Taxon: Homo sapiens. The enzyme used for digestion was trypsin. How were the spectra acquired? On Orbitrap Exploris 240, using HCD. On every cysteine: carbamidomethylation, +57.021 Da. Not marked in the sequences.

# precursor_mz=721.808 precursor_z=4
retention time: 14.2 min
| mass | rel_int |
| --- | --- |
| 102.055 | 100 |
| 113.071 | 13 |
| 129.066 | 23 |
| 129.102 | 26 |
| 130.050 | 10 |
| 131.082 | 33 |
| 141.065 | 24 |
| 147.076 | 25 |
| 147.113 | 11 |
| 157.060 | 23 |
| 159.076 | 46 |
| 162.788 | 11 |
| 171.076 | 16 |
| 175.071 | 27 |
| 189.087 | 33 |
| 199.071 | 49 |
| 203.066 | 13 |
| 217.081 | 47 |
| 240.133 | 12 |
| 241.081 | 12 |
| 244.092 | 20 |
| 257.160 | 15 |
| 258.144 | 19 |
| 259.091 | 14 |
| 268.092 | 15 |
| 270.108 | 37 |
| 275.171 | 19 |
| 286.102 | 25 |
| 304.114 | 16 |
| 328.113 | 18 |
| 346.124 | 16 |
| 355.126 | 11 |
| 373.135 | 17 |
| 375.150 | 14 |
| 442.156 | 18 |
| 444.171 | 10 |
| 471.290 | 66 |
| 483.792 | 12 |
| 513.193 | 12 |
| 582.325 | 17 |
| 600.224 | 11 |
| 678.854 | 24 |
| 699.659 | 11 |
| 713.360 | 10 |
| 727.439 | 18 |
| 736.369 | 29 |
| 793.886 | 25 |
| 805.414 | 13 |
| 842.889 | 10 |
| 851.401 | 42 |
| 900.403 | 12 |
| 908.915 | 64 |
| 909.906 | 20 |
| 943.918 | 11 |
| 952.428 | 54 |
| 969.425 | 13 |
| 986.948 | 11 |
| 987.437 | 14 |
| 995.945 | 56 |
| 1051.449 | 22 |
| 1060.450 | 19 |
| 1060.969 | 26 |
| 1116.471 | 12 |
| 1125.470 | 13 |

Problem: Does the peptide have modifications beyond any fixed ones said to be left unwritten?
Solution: No, none.

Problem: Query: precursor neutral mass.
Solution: Neutral mass = 4 × (m/z − 1.00728) = 2883.203 Da.

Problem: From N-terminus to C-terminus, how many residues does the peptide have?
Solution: It contains 26 residues.

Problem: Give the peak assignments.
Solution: immonium E 102.055 | y1-H2O 129.102 | a2 131.082 | b2-H2O 141.065 | SS-CO internal 147.076 | y1 147.113 | SS-H2O internal 157.060 | b2 159.076 | SS internal 175.071 | SE-CO internal 189.087 | SE-H2O internal 199.071 | SD internal 203.066 | SE internal 217.081 | EE-H2O internal 241.081 | DQ internal 244.092 | y2-H2O 257.160 | y2-NH3 258.144 | EE internal 259.091 | b3-H2O 270.108 | y2 275.171 | SES-H2O internal 286.102 | SES internal 304.114 | SEE-H2O internal 328.113 | SEE internal 346.124 | EDQ-H2O internal 355.126 | EDQ internal 373.135 | b4 375.150 | b5-H2O 444.171 | y4 471.290 | y8-NH3++ 483.792 | y5-NH3 582.325 | y11++ 678.854 | y6 727.439 | y12++ 736.369 | y13++ 793.886 | y14-NH3++ 842.889 | y14++ 851.401 | y15-NH3++ 900.403 | y15++ 908.915 | y16-NH3++ 943.918 | y16++ 952.428 | y17-H2O++ 986.948 | y17-NH3++ 987.437 | y17++ 995.945 | y18-H2O++ 1051.449 | y18++ 1060.450 | y19-NH3++ 1116.471

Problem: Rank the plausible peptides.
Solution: ASESSSSEESSDDDDEEDQKKQPVQK 99%

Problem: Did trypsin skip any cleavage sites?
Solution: Count: 2. Location: after K20 and K21.

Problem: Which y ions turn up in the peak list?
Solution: y1, y2, y4, y6, y11, y12, y13, y14, y15, y16, y17 and y18.